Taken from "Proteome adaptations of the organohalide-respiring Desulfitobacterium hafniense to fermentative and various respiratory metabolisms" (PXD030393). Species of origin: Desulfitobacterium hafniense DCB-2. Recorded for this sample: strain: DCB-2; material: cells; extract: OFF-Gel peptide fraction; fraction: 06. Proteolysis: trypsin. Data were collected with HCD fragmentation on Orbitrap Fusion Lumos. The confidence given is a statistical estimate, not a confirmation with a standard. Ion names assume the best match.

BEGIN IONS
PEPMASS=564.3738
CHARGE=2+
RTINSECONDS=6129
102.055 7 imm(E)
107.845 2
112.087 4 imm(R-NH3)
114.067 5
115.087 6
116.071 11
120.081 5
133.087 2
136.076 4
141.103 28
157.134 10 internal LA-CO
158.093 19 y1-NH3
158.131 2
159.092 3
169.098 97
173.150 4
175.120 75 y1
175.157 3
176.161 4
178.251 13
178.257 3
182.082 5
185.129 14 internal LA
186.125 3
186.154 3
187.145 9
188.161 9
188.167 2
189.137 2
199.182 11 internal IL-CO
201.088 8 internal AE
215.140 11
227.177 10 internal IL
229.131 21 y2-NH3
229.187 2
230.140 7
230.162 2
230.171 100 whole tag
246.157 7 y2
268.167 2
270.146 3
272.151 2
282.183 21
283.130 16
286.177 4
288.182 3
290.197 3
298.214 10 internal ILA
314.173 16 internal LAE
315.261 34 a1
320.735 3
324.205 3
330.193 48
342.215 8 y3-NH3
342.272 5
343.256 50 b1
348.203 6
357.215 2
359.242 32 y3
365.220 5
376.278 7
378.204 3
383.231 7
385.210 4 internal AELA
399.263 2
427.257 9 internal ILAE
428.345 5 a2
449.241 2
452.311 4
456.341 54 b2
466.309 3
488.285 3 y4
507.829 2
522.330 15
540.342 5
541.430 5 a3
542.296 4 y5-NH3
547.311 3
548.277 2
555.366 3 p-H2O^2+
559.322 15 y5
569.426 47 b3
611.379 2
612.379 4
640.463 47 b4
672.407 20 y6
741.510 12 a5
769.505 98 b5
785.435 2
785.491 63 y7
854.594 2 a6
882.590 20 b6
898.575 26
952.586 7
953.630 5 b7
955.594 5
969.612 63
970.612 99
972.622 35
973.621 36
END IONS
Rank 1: (tmt)-IILAELAR - 0.70 / (tmt)-ILIAELAR - 0.30